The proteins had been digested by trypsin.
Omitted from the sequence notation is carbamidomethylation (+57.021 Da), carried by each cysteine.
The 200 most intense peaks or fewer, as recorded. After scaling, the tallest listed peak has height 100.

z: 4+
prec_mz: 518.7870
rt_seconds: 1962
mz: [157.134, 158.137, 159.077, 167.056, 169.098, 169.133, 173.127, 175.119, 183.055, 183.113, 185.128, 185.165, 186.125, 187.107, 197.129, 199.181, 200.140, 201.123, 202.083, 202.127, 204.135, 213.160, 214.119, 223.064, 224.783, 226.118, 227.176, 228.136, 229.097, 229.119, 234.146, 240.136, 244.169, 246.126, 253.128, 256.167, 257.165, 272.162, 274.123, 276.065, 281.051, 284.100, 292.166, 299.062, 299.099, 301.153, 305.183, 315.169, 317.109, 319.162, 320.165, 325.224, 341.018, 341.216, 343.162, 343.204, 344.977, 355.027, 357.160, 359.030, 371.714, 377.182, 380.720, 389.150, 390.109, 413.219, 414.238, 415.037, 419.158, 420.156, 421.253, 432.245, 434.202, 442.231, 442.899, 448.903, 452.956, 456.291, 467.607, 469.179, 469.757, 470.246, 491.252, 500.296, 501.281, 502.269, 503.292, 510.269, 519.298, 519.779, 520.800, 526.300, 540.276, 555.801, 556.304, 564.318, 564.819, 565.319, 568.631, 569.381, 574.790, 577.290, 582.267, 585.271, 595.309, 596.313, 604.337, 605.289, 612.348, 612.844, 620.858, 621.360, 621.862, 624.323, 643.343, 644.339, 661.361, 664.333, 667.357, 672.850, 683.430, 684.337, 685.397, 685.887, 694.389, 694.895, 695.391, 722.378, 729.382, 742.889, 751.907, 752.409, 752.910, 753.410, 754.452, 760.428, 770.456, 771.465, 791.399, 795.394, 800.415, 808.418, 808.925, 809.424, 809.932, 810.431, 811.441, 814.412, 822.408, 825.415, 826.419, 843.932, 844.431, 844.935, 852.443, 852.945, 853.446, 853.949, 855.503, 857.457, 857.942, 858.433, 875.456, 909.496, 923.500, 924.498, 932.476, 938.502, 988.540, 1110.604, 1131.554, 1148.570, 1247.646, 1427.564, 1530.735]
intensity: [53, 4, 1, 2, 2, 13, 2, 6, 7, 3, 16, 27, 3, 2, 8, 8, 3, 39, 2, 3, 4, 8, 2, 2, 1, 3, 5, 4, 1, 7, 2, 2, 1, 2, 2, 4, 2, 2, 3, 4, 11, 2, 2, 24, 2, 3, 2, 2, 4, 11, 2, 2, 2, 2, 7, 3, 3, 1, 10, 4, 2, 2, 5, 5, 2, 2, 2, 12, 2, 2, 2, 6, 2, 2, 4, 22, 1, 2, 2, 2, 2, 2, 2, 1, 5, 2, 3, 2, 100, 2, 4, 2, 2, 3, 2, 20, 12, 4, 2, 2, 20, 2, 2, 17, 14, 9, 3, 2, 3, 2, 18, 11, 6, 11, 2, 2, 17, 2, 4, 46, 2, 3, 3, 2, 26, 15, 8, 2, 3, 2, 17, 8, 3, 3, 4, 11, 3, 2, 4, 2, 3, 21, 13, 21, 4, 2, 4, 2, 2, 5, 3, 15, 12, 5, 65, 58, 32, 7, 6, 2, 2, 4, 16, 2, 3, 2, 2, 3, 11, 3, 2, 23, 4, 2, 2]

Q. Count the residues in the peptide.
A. Number of residues: 18.

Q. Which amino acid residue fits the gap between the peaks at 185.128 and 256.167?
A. The gap comes to 71.039. The residue that fits is alanine (A), residue mass 71.037.

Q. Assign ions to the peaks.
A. y(1) 175.119, y(6) 770.456, y(8)(2+) 520.800, y(9)(2+) 564.318, y(10)(2+) 620.858, y(10)(3+) 414.238, y(11)(2+) 694.389, y(12)(2+) 751.907, y(14)(2+) 852.443, y(14)(3+) 568.631, b(2) 185.128, b(3) 256.167, y(9)-NH3 1110.604, y(9)-NH3(2+) 555.801, y(10)-NH3(2+) 612.348, y(11)-H2O(2+) 685.397, y(11)-NH3(2+) 685.887, y(13)-NH3(2+) 800.415, y(14)-NH3(2+) 843.932, b(8)-H2O 814.412, a(2) 157.134, internal-AIS 272.162, internal-SND-H2O 299.099, internal-ISN 315.169, internal-SND 317.109, a(2) 13C 158.137, y(9)-NH3(2+) 13C 556.304, y(9)(2+) 13C 564.819, y(9)(2+) 13C2 565.319, y(10)-NH3(2+) 13C 612.844, y(10)(2+) 13C 621.360, y(10)(2+) 13C2 621.862, y(11)(2+) 13C 694.895, y(11)(2+) 13C2 695.391, y(12)(2+) 13C 752.409, y(12)(2+) 13C2 752.910, y(12)(2+) 13C3 753.410, y(6) 13C 771.465, y(14)-NH3(2+) 13C 844.431, y(14)-NH3(2+) 13C2 844.935, y(14)(2+) 13C 852.945, y(14)(2+) 13C2 853.446, y(14)(2+) 13C3 853.949

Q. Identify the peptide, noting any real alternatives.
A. AIAISNDFISNRPIKQER
Reliability: near certain, 99%
Apparently also in the isolation window: VLPVCLDVGTNNKK [z=3] - b(2) 213.160, y(4) 503.292, y(5) 604.337, y(6) 661.361, y(7) 760.428, y(8) 875.456, y(9) 988.540, y(10) 1148.570, y(11) 1247.646